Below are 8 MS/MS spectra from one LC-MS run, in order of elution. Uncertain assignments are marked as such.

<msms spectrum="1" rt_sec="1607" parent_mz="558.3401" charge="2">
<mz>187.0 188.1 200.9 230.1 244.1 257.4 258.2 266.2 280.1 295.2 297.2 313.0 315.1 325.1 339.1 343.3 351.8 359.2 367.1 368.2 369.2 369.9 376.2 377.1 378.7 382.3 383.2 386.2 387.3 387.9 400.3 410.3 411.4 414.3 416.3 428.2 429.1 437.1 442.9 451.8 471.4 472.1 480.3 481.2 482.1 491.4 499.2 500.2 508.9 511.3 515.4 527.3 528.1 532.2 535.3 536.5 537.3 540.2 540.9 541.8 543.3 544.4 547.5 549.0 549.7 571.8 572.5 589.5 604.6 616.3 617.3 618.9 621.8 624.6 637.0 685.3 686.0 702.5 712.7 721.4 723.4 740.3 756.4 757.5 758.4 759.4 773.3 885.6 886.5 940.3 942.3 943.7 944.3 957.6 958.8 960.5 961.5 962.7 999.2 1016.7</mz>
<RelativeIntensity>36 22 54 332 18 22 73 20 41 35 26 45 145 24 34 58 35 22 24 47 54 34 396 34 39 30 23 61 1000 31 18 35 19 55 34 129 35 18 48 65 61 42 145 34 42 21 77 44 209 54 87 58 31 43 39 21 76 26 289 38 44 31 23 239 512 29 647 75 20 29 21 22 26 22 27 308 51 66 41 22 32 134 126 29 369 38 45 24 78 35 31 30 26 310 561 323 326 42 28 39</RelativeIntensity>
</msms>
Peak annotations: -
Candidates: no reliable match

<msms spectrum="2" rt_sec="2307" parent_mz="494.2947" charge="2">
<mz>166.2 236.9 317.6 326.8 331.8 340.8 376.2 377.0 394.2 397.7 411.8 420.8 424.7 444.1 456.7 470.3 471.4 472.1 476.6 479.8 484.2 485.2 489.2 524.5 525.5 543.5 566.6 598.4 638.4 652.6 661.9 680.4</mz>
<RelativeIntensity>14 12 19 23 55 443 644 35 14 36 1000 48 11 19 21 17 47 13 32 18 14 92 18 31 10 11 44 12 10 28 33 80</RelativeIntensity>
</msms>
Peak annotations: -
Candidates: unknown

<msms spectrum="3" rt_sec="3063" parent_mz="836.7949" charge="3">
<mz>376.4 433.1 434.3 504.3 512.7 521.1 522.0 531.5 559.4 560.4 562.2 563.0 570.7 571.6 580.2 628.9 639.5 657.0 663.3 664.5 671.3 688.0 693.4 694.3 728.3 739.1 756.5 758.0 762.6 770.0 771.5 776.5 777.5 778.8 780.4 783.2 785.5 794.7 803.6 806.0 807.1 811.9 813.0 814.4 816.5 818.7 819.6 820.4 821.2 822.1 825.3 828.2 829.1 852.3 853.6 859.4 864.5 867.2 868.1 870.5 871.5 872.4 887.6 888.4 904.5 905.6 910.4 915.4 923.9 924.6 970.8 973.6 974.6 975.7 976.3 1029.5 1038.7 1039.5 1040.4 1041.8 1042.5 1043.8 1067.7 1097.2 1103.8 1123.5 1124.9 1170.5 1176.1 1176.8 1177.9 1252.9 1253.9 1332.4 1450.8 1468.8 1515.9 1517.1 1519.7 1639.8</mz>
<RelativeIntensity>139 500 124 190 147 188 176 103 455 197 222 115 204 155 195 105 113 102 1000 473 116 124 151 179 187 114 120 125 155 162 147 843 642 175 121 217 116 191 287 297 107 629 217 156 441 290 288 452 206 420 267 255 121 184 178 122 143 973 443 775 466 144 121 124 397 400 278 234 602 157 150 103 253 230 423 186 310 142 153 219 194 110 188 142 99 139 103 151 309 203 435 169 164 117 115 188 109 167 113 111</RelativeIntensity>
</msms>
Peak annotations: -
Candidates: no peptide assigned

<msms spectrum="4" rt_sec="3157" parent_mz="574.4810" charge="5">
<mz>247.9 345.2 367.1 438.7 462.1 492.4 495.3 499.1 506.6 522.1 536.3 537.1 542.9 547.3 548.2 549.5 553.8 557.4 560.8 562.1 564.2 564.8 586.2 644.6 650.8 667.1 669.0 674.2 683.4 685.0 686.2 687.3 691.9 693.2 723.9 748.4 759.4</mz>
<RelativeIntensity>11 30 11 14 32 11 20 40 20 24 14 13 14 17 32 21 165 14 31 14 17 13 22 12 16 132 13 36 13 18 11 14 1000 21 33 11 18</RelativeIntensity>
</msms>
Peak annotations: -
Candidates: no reliable match

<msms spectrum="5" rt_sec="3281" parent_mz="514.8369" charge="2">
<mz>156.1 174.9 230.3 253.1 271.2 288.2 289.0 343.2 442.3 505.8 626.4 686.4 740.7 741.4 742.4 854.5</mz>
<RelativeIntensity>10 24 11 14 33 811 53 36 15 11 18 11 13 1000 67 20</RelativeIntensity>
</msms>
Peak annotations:
ion	m/z
y1	174.9
y2-NH3	271.2
y2	288.2
b1	343.2
b4	626.4
b5	741.4
b5 isotope	742.4
b6	854.5
Candidates:
1. (+229.16)-IVALDLR: moderate

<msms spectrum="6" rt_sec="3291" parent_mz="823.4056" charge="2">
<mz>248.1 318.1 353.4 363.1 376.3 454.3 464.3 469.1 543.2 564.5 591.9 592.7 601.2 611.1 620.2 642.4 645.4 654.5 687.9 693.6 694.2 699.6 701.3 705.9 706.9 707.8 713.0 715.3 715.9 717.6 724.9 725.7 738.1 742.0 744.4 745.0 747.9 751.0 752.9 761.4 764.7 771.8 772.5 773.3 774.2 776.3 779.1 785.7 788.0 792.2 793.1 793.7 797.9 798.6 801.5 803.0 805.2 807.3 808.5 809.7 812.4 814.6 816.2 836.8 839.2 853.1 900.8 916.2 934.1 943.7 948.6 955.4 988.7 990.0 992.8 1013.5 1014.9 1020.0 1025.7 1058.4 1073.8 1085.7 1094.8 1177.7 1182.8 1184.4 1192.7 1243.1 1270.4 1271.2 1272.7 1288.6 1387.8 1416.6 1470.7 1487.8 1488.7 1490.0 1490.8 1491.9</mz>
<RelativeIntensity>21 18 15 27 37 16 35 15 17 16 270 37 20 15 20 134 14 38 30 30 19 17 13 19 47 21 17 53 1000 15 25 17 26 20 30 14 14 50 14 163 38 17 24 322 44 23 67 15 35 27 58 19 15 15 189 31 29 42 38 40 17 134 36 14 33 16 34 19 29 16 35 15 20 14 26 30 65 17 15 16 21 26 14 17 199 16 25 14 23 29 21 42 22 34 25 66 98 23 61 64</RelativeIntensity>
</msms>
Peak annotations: -
Candidates: no confident match

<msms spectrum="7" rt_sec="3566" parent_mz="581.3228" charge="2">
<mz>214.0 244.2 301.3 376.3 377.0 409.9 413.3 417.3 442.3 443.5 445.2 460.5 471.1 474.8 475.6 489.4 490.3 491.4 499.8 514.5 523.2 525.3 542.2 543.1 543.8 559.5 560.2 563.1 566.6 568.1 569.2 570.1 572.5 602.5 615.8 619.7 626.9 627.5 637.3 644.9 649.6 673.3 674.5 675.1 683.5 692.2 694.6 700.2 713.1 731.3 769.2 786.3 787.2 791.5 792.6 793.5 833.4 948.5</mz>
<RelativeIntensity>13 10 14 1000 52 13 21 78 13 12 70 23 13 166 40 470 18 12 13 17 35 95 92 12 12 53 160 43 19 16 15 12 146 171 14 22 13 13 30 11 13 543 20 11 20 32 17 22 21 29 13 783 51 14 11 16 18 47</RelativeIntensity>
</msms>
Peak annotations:
ion	m/z
y1	376.3
a4	417.3
b4	445.2
y2	489.4
y2 isotope	490.3
b5-H2O	542.2
b5-H2O isotope	543.1
b5	560.2
p-H2O++	572.5
y3	602.5
b6	673.3
b6 isotope	674.5
b7	786.3
b7 isotope	787.2
Candidates:
1. (+42.01)-M(+15.99)PGTDLLK(+229.16): moderate

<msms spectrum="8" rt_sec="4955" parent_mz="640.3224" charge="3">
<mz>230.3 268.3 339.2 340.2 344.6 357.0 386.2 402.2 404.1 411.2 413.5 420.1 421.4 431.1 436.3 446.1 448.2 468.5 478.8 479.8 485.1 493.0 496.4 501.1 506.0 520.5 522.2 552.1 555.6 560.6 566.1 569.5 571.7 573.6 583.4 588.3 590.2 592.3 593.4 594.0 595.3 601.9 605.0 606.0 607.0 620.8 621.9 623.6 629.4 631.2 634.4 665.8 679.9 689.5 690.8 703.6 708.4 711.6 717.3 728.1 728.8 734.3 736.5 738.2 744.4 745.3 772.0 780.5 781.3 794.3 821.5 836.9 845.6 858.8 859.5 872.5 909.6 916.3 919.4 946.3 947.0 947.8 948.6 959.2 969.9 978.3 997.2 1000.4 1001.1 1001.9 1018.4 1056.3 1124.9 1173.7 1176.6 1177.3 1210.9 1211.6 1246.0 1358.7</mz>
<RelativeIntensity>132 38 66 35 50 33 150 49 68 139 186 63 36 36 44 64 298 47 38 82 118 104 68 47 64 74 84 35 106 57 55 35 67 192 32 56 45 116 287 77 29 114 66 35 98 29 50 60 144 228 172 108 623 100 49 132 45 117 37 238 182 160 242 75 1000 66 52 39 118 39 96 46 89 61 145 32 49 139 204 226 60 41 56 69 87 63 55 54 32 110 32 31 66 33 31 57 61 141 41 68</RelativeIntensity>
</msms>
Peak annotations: -
Candidates: unidentified

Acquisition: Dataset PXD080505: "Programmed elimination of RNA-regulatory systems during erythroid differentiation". Organisms in this study: Homo sapiens and Mus musculus. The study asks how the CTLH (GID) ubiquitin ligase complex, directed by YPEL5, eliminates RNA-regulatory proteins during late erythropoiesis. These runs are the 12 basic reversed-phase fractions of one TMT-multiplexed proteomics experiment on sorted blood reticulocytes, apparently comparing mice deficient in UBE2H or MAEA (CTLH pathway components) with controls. Experimental condition: material: sorted blood reticulocytes; method: TMT multiplexed, SPS-MS3 with FAIMS; fraction: BPRP fraction 01. The proteins had been digested by trypsin. Method used for fragmentation: CID. MS2 resolution: low (0.5 m/z tolerance).